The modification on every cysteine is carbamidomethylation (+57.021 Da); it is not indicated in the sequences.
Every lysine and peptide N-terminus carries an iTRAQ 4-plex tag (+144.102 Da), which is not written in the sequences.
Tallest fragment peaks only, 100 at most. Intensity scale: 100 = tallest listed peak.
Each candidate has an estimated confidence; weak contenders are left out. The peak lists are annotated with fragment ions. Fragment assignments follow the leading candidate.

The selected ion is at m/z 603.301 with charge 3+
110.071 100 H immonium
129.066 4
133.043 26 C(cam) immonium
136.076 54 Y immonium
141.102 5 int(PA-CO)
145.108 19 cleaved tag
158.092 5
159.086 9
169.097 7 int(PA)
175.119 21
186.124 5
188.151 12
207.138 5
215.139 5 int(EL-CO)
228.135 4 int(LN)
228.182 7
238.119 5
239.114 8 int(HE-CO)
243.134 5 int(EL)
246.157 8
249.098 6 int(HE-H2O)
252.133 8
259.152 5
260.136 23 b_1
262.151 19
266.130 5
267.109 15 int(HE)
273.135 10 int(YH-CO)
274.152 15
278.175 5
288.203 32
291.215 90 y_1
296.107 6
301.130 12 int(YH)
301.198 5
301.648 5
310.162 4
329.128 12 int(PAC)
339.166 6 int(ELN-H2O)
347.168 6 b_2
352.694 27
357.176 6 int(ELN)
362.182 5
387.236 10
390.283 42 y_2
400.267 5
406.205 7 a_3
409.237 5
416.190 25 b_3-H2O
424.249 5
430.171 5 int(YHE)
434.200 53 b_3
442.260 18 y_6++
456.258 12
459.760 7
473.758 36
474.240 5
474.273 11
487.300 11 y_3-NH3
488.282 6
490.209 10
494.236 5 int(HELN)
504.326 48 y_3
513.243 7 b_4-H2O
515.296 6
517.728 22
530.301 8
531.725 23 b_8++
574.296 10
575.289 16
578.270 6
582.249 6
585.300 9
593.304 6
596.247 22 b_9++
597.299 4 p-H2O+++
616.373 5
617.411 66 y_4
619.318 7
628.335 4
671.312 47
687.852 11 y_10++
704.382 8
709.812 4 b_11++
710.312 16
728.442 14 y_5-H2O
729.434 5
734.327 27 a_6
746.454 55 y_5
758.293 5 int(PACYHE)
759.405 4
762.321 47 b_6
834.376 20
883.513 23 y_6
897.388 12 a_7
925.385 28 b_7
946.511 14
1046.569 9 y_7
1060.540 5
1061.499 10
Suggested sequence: DSSPACYHELNVK - high
Formula: C72[13C]6H122N20[15N]2O25S | Intensity explained: 64% | Neutral mass: 1806.881 Da | Residues the ladder does not order: P4-C6

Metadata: Organism(s): Mus musculus. Recorded for this sample: material: sperm; itraq mix: Cmtm4 knockout and wild type. Digestion protease: trypsin. The mass spectrometer used for acquisition was Q Exactive.